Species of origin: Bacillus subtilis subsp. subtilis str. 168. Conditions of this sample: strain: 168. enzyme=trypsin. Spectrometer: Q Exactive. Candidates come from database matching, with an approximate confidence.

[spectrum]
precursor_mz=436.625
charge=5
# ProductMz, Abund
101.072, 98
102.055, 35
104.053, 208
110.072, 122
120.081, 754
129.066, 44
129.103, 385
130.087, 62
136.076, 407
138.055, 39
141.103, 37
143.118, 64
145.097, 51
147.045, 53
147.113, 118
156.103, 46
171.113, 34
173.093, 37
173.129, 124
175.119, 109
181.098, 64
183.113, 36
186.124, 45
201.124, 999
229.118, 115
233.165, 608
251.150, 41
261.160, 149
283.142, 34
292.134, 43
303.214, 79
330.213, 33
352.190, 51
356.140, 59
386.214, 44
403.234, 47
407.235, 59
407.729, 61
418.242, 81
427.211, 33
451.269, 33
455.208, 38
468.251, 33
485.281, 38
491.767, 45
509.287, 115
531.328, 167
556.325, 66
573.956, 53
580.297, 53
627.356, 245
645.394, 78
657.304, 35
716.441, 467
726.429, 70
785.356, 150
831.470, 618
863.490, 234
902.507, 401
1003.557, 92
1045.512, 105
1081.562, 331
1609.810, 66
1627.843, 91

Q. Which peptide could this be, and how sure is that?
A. {"FIYQDHIQMTAN(+0.98)GKIDRK": 0.99}

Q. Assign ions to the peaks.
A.
ion	m/z
Imm-Q	101.072
Imm-M	104.053
Imm-H	110.072
Imm-F	120.081
y1-H2O	129.103
y1-NH3	130.087
Imm-Y	136.076
internal-TA-CO	145.097
y1	147.113
internal-TA	173.093
internal-GK	186.124
internal-ID-CO	201.124
internal-ID	229.118
a2	233.165
internal-HI	251.150
b2	261.160
y2	303.214
y5++	330.213
y7-H2O++	407.235
y7-NH3++	407.729
y3	418.242
y4	531.328
y6	716.441
y7	831.470
y8	902.507
y9	1003.557
b8	1045.512
y14-H2O	1609.810

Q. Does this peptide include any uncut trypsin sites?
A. Uncut after K14 and R17; total 2.